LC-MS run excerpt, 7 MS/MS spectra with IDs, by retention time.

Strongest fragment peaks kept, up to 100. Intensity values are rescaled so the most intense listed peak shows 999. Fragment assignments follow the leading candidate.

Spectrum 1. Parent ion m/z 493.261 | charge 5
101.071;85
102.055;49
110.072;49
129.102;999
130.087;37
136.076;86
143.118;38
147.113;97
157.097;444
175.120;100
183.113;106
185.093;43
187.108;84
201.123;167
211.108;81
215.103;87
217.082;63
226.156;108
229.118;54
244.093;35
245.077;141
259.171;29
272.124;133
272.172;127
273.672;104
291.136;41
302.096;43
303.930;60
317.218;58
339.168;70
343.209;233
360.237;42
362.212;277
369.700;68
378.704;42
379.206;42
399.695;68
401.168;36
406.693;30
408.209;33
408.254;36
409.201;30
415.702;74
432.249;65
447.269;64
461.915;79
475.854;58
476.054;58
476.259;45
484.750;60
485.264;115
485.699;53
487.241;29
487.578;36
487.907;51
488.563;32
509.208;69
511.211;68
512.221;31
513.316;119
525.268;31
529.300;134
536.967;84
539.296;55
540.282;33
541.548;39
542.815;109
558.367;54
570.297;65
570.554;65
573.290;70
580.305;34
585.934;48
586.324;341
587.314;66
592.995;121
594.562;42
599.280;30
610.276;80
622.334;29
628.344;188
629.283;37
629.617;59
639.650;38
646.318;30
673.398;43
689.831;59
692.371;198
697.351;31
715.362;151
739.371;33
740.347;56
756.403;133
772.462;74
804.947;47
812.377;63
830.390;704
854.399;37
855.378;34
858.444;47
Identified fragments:
- y1 +R, 175.120
- y3 +GK, 360.237
- y4 +S, 447.269
- y5++ +V, 273.672
- y10++, 542.815
- y10+++, 362.212
- y13++ +PSD, 692.371
- y13+++, 461.915
- y15++ +PK, 804.947
- y15+++, 536.967
- y17+++ +PA, 592.995
- y23^5, 475.854
- b2 +SP, 185.093
- b6, 599.280
- b9 +SPA, 854.399
- b11++ +PK, 540.282
- b14++ +PSD, 689.831
- b19+++, 639.650
- y3-NH3, 343.209
- b6-H2O++, 291.136
- a2, 157.097
- a3, 272.124
- int. PKPSD, 525.268
- y23^5 13C, 476.054
- y23^5 13C2, 476.259
Sequences that fit:
  SPDGNKSPAPKPSDLRPGDVSGKR (probable, 90%)
Modified residues: none
Protein's organism: Mus musculus
Residues whose order the peaks leave open: D3-K6, P8-A9, P10-K11, P12-D14, L15-D19, G22-K23

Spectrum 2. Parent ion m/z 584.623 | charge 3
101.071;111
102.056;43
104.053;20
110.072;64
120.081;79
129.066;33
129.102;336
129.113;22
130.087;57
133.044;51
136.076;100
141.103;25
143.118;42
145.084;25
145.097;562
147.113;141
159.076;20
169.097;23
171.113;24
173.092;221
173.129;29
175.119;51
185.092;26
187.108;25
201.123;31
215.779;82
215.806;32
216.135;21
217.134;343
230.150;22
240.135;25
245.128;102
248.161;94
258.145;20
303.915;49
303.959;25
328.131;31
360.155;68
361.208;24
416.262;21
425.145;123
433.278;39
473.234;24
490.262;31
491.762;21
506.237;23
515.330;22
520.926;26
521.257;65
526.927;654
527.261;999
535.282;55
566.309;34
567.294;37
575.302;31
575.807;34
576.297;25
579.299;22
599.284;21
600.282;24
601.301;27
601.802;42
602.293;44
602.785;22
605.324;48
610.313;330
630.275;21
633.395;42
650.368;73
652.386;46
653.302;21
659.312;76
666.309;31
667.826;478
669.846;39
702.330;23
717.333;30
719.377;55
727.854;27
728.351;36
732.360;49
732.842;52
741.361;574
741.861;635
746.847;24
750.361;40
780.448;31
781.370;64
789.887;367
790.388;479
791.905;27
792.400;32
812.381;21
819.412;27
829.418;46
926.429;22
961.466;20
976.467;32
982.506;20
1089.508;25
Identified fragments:
- y1 +K, 147.113
- y2 +T, 248.161
- y4 +NQ, 490.262
- y6 +NQ, 732.360
- y7 +P, 829.418
- y10++ +SRF, 610.313
- y11++ +D, 667.826
- y12++ +F, 741.361
- y13++ +P, 789.887
- y13+++, 526.927
- b2 +TA, 173.092
- y1-H2O, 129.102
- y1-NH3, 130.087
- y2-H2O, 230.150
- y4-NH3, 473.234
- y10-NH3++, 601.802
- y11-NH3++, 659.312
- y12-NH3++, 732.842
- y13-NH3++, 781.370
- a2, 145.097
- int. PFD, 360.155
- int. FDSR, 506.237
- int. PFDSRF, 750.361
- immonium Q, 101.071
- immonium F, 120.081
- immonium R, 129.113
- y13+++ 13C, 527.261
- y12++ 13C, 741.861
- y13++ 13C, 790.388
Sequences that fit:
  TAPFDSRFPNQNQTK picked at isotope +1 (probable, 90%)
  ATEGM(ox)ILTNHDHQIR (outside chance, 5%)
Modified residues: none
Residues whose order the peaks leave open: T1-A2, S6-F8, N10-Q11, N12-Q13

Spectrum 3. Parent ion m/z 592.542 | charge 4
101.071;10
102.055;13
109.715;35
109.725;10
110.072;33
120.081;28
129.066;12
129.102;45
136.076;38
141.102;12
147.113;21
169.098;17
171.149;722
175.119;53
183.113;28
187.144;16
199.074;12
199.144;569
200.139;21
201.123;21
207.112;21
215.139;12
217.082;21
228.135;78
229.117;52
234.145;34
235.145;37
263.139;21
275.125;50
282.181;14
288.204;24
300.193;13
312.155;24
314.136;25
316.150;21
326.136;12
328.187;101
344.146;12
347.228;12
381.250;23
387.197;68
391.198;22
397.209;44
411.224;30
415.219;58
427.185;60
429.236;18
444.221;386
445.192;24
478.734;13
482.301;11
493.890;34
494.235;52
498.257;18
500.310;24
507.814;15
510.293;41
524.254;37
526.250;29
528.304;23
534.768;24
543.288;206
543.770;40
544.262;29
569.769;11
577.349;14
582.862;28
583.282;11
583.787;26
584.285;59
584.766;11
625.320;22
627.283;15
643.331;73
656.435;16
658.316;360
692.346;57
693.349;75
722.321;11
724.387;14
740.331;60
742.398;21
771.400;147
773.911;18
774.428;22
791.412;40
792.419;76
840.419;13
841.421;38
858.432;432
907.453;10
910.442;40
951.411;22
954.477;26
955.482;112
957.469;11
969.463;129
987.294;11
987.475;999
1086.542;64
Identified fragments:
- y1 +K, 147.113
- y11++, 569.769
- y12++ +D, 627.283
- y14++ +PE, 740.331
- y14+++, 493.890
- b2 +IT, 215.139
- y1-H2O, 129.102
- y2-H2O, 200.139
- y2-NH3, 201.123
- b3-NH3, 312.155
- a2, 187.144
- immonium E, 102.055
- immonium F, 120.081
Sequences that fit:
  ITNKVFANPEDC(cam)AGFGKGENAK (probable, 90%)
Modified residues: carbamidomethylation on C12
Protein's organism: Mus musculus
Residues whose order the peaks leave open: I1-T2, N3-N8, P9-E10, C12-A21
Further peaks fit a co-eluting peptide: VVESLDVGPDR/2 at m/z 593.31, with y1 175.119, b2 199.144, b3 328.187, y3 387.197, b4 415.219, y4 444.221, b5 528.304, y5 543.288, b6 643.331, y6 658.316, b7 742.398, y7 771.400, y8 858.432, y9 987.475, y10 1086.542

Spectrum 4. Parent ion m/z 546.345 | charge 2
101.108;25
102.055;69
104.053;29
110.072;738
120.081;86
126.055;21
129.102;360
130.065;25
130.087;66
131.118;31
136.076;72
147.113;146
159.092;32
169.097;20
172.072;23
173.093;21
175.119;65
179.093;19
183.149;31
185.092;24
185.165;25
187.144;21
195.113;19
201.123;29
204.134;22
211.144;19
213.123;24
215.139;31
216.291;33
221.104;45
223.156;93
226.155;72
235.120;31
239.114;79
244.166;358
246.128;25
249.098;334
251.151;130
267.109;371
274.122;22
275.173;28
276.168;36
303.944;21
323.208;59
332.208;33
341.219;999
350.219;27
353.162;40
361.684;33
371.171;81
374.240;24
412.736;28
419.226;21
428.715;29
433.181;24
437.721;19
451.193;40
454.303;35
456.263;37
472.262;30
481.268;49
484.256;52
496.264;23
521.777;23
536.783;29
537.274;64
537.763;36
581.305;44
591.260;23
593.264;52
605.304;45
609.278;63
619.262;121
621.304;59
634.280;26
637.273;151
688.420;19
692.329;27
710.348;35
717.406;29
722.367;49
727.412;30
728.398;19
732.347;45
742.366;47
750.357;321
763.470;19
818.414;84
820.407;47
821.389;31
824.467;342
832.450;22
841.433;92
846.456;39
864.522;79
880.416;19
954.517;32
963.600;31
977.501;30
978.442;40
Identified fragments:
- y1 +K, 147.113
- y2 +G, 204.134
- y3 +A, 275.173
- y4 +V, 374.240
- y5++ +I, 244.166
- y7 +LY, 763.470
- y8 +T, 864.522
- y9 +V, 963.600
- y1-H2O, 129.102
- y1-NH3, 130.087
- b2-NH3, 211.144
- a1, 101.108
- immonium Y, 136.076
Sequences that fit:
  KVTLYIVAGK (probable, 90%)
Modified residues: none
Protein's organism: Mus musculus
Residues whose order the peaks leave open: L4-Y5

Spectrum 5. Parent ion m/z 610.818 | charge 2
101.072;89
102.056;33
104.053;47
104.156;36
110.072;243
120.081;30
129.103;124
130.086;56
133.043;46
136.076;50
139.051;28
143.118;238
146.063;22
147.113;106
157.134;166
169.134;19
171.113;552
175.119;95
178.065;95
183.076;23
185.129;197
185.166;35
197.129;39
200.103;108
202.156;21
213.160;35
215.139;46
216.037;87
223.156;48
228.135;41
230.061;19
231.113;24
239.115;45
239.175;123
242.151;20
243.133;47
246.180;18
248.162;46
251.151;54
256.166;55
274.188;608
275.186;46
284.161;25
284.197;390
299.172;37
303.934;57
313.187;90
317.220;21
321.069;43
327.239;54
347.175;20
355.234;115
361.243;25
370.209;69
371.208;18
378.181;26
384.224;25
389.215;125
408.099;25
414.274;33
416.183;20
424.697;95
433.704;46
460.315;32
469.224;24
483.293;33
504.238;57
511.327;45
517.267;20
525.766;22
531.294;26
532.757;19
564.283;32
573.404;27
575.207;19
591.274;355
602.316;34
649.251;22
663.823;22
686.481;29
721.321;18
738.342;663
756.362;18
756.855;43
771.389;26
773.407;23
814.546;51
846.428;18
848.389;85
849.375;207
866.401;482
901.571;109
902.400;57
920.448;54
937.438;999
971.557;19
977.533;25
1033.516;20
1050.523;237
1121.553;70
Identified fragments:
- y1 +R, 175.119
- y2 +V, 274.188
- y3 +D, 389.215
- y4 +D, 504.238
- y5 +S, 591.274
- y6 +F, 738.342
- y7 +Q, 866.401
- y7++, 433.704
- y8 +A, 937.438
- y8++, 469.224
- y9 +I, 1050.523
- y9++, 525.766
- y10 +A, 1121.553
- b2 +VA, 171.113
- b3 +I, 284.197
- b4 +A, 355.234
- b5 +Q, 483.293
- y3-H2O, 371.208
- y6-NH3, 721.321
- y7-H2O, 848.389
- y7-NH3, 849.375
- y7-H2O++, 424.697
- a2, 143.118
- a4, 327.239
- int. AI-CO, 157.134
- int. AI, 185.129
- int. AQ, 200.103
- int. AIA, 256.166
- int. IAQ, 313.187
- int. AIAQ, 384.224
- immonium Q, 101.072
- immonium F, 120.081
Sequences that fit:
  VAIAQFSDDVR (secure, 99%)
Modified residues: none
Protein's organism: Mus musculus
Residues whose order the peaks leave open: none
Further peaks fit a co-eluting peptide: C(cam)C(cam)SGAIIVLTK/2 at m/z 611.32, with y1 147.113, y2 248.162, b2 321.069, y3 361.243, b3 408.099, y4 460.315, y6 686.481, y8 814.546, y9 901.571

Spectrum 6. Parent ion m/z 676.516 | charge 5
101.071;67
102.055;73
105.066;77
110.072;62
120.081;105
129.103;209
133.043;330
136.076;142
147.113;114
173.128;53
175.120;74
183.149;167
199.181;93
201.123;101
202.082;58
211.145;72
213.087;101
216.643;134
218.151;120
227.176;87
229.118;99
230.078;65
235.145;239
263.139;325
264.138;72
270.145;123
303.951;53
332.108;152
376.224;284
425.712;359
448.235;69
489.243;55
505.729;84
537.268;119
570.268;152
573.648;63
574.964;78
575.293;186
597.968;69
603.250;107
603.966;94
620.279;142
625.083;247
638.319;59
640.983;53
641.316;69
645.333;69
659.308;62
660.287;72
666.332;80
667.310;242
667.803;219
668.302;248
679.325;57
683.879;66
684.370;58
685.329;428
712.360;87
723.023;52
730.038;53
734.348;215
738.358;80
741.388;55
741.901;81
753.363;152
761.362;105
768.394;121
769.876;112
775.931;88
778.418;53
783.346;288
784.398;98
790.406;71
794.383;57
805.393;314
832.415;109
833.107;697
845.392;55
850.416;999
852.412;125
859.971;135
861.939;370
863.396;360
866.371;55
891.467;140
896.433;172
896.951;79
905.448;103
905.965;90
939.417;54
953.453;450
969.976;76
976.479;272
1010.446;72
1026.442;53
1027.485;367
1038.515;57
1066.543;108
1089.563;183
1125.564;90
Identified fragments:
- y1 +K, 147.113
- y6, 666.332
- y7 +S, 753.363
- y8 +P, 850.416
- y8++, 425.712
- y9 +C(cam), 1010.446
- y9++, 505.729
- b12++, 712.360
- b13++ +D, 769.876
- b14++ +A, 805.393
- b14+++, 537.268
- b15++ +L, 861.939
- b15+++, 574.964
- b16++ +S, 905.448
- b16+++, 603.966
- b17++ +E, 969.976
- b18++ +D, 1027.485
- b18+++, 685.329
- b19+++ +L, 723.023
- b20+++ +D, 761.362
- y1-H2O, 129.103
- b4-H2O++, 235.145
- prec++++, 845.392
- int. SED, 332.108
- immonium Q, 101.071
- immonium E, 102.055
- immonium C(cam), 133.043
Sequences that fit:
  KTEKPDQDRDPIDALSEDLDSC(cam)PSTTETSK (probable, 90%)
Modified residues: carbamidomethylation on C22
Protein's organism: Mus musculus
Residues whose order the peaks leave open: K1-I12, T25-S29

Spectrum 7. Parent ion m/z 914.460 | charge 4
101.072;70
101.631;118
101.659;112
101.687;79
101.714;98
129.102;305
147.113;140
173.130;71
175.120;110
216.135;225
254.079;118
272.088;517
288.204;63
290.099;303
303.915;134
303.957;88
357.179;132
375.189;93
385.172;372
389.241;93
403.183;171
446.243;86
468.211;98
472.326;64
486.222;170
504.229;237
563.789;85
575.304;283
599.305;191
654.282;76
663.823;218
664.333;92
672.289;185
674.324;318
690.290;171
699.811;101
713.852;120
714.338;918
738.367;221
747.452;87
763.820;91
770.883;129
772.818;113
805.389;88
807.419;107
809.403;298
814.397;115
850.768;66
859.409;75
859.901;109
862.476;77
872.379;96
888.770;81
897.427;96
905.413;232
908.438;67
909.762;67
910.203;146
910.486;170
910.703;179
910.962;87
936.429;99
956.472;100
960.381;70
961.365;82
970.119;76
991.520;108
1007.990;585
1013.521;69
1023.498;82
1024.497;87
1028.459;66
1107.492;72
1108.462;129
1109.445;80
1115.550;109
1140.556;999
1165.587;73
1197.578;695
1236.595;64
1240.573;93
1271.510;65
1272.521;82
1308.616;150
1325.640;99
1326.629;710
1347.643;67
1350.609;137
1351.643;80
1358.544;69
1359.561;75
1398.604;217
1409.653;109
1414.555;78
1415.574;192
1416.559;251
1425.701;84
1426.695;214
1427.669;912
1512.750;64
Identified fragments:
- y1 +R, 175.120
- y2 +L, 288.204
- y4 +AI, 472.326
- y6 +FQ, 747.452
- y7 +D, 862.476
- y8 +E, 991.520
- y11 +DED, 1350.609
- y18++, 1007.990
- y20++ +SK, 1115.550
- b10++, 563.789
- b11++ +A, 599.305
- b12 +E, 1326.629
- b12++, 663.823
- b13 +V, 1425.701
- b14 +S, 1512.750
- b23+++, 807.419
- b25+++ +ED, 888.770
- b27+++ +ED, 970.119
- prec-NH3++++, 910.203
- immonium Q, 101.072
Sequences that fit:
  SVERLPSVEEAEVSKPSPPASKDEDEDFQAILR (probable, 90%)
Modified residues: none
Protein's organism: Mus musculus
Residues whose order the peaks leave open: S1-E10, P16-K22, E24-D25, F28-Q29, A30-I31
Further peaks fit a co-eluting peptide: DSSITQGPSFAYGELEK/2 at m/z 914.93, with y1 147.113, b3 290.099, y3 389.241, b4 403.183, b5 504.229, y5 575.304, y6 738.367, y7 809.403, y8 956.472, y10 1140.556, y11 1197.578, y12 1325.640

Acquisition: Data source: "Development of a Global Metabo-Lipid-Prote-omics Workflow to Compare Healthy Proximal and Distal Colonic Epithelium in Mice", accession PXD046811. Source organism: Mus musculus. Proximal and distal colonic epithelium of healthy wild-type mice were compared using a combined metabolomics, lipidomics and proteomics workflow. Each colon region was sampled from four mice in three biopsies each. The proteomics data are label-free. Conditions of this sample: genotype: wild type; health: healthy. Protein digestion was performed with trypsin. Setup: Q Exactive HF-X, HCD.